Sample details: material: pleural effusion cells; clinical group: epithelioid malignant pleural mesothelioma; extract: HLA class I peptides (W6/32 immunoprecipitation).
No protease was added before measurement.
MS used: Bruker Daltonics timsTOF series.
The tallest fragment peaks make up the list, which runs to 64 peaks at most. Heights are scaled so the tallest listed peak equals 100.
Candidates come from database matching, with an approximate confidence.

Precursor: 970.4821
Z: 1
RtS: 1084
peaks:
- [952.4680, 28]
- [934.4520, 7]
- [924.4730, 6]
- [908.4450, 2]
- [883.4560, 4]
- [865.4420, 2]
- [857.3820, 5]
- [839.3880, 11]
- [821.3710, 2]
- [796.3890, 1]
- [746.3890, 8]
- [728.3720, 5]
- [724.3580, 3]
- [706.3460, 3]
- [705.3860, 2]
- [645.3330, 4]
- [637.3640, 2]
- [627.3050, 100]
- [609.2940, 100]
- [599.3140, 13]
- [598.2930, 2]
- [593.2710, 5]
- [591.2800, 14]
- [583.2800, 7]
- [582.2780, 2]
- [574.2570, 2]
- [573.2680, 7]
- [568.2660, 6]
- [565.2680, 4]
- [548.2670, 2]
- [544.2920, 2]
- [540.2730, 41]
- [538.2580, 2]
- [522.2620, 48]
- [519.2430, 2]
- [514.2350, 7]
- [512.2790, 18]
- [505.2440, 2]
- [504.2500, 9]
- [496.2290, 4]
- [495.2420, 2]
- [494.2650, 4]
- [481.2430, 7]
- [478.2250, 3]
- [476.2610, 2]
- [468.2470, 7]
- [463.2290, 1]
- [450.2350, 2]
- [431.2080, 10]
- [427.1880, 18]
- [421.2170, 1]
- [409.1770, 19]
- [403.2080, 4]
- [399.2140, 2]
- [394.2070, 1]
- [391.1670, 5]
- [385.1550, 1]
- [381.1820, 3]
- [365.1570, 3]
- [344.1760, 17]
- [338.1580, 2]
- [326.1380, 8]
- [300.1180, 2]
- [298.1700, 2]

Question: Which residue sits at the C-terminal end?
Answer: Leucine or isoleucine, written L/I.

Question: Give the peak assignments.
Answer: 344.1760 y3; 431.2080 y4; 544.2920 y5; 645.3330 y6; 746.3890 y7; 883.4560 y8; 326.1380 b3; 427.1880 b4; 540.2730 b5; 627.3050 b6; 724.3580 b7; 839.3880 b8; 728.3720 y7-H2O; 865.4420 y8-H2O; 409.1770 b4-H2O; 522.2620 b5-H2O; 609.2940 b6-H2O; 706.3460 b7-H2O; 821.3710 b8-H2O; 512.2790 a5; 599.3140 a6; 952.4680 precursor-H2O; 298.1700 internal LSP; 300.1180 internal SPD; 399.2140 internal TLSP

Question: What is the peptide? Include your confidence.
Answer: SHTTLSPDL [99%]

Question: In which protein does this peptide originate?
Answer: Coagulation factor V (F5, P12259), residues 1236 to 1244.